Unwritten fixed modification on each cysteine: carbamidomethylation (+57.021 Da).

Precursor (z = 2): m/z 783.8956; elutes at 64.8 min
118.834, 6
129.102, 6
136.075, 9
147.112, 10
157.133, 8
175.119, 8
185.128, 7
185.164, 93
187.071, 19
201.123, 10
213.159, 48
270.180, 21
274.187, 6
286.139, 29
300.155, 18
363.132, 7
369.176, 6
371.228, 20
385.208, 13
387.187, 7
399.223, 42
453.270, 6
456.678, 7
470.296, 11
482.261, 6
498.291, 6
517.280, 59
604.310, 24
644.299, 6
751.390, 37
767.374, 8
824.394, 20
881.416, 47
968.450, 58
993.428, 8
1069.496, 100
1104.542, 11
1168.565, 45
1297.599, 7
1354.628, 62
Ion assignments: y10 at 1069.50, a2 at 185.16, y13 at 1354.63, y4 at 517.28, y9 at 968.45, b2 at 213.16, y8 at 881.42, y11 at 1168.57, b4 at 399.22, GEV internal at 286.14, y5 at 604.31, b3 at 270.18, y7 at 824.39, a4 at 371.23, GE internal at 187.07, IGE internal at 300.16, a5 at 470.30, y1 at 147.11, VT internal at 201.12, Y immonium at 136.08, y6 at 767.37, y12 at 1297.60, GEVT internal at 387.19, y1-18 at 129.10, b5 at 498.29
Best hit: VIGEVTSGGYSPCLK, probability 0.99
Mods: only the fixed ones
Share of listed intensity explained: 85%
Cleavages seen: 11 of 14
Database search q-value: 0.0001
Observed mass: 1565.777 Da

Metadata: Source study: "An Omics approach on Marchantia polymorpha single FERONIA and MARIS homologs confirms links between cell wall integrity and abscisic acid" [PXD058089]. The origin of the sample is Marchantia polymorpha. Sample conditions: run type: fraction series; material: thallus with rhizoids; pooled conditions: Tak-1, Tak-2, Mpfer-1, Mpmri-1; extract: strong cation exchange fractionation; fraction: SCX fraction 5. Proteolysis: trypsin. Instrument = Q Exactive Plus; fragmentation = HCD.